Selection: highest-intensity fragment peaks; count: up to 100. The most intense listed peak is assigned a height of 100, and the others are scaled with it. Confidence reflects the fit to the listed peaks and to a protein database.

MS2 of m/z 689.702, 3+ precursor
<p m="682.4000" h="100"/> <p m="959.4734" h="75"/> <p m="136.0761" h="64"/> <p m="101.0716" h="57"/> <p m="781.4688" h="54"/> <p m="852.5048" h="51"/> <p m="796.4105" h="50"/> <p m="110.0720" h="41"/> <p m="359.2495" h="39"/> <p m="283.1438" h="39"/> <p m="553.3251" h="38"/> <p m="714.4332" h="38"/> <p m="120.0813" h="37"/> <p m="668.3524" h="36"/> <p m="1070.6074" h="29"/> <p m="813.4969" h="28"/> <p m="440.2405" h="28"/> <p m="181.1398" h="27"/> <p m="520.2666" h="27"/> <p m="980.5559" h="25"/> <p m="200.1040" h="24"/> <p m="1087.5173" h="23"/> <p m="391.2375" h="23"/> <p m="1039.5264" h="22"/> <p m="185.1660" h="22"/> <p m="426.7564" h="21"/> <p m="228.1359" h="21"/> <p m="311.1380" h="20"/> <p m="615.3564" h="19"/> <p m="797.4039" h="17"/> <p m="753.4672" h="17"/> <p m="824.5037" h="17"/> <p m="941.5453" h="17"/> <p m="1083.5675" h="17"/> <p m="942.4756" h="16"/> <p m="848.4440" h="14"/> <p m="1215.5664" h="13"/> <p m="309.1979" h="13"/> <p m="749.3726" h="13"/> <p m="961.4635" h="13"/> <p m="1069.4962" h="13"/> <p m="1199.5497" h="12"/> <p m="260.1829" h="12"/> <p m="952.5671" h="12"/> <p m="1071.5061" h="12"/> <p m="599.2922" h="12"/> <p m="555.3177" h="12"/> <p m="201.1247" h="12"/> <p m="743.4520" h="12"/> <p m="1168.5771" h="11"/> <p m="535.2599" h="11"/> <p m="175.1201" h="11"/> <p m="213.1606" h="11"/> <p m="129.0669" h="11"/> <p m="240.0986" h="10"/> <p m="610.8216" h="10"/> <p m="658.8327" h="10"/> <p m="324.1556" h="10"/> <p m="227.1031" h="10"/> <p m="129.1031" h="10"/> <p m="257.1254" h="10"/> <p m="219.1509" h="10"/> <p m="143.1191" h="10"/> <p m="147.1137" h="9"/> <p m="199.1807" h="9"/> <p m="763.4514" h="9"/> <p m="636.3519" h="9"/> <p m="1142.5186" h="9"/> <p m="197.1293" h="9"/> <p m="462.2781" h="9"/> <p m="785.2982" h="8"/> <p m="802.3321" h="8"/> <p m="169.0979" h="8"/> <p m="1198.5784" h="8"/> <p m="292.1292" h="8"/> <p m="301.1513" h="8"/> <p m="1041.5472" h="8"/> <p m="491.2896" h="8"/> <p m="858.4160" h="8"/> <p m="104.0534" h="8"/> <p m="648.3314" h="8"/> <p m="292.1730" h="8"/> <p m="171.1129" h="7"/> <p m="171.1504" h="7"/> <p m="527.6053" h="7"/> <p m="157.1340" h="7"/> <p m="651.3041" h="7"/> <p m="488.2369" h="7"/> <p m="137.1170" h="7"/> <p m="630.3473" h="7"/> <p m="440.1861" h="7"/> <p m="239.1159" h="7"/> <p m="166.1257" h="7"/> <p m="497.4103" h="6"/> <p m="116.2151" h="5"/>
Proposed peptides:
#1 R[+6.0201]PVPPEVAQQYQDIMQR[+6.0201], secure, 99%
Modifications: a heavy SILAC label on R1 and a heavy SILAC label on R17 | Formula: C77[13C]12H143N27O27S | Calculated mass: 2066.0770 Da | Intensity explained: 52% | Bonds covered: 13 of 16 | Protein: Coiled-coil and C2 domain-containing protein 1A (CC2D1A, Q6P1N0) | Protein positions: 870-886 | Species: Homo sapiens | Observed mass: 2066.084 Da
Fragment annotation: 101.07 is imm. Q; 104.05 is imm. M; 136.08 is imm. Y; 143.12 is int. VA-CO; 171.11 is int. VA; 181.14 is y1; 197.13 is int. PV; 200.10 is int. AQ; 227.10 is int. PE; 257.13 is int. QQ; 260.18 is b2; 292.13 is int. QY; 292.17 is y2-NH3; 309.20 is y2; 324.16 is int. PPE; 359.25 is b3; 391.24 is b7(2+); 426.76 is b8(2+); 440.24 is y3; 535.26 is y8-H2O(2+); 553.33 is y4; 599.29 is y9-H2O(2+); 636.35 is b11(2+); 668.35 is y5; 682.40 is b6; 749.37 is b13-NH3(2+); 763.45 is b7-H2O; 781.47 is b7; 796.41 is y6; 797.40 is y13-H2O(2+); 852.50 is b8; 952.57 is a9; 959.47 is y7; 980.56 is b9; 1198.58 is y9-NH3

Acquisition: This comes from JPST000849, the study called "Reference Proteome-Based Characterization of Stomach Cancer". organism=Homo sapiens. The proteins had been digested by trypsin. Mass spectrometer: Q Exactive. Fragmentation method: HCD.